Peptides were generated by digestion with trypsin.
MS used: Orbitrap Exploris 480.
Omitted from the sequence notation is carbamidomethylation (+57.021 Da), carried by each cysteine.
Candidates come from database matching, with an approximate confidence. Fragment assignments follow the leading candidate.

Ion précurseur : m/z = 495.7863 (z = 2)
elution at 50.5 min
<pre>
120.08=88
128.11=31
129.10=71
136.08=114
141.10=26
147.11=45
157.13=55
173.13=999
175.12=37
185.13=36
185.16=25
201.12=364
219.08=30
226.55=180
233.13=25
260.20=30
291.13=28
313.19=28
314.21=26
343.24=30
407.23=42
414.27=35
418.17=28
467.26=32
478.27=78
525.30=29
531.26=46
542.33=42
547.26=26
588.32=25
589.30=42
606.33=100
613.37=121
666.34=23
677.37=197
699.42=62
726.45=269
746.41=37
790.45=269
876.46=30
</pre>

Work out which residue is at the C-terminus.
The residue is lysine (K).

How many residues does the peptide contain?
It has 9 residues.

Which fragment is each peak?
129.10 y1-H2O | 147.11 y1 | 157.13 int. LA-CO | 173.13 a2 | 185.13 int. LA | 201.12 b2 | 219.08 int. AM(+15.99) | 260.20 y2 | 313.19 int. LAQ | 314.21 b3 | 343.24 y3-CH4SO | 407.23 y3 | 414.27 y4-CH4SO | 418.17 int. AQAM(+15.99) | 478.27 y4 | 542.33 y5-CH4SO | 589.30 y5-NH3 | 606.33 y5 | 613.37 y6-CH4SO | 677.37 y6 | 726.45 y7-CH4SO | 790.45 y7

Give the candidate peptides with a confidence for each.
TVLAQAM(+15.99)IK
Chance of being right: 0.99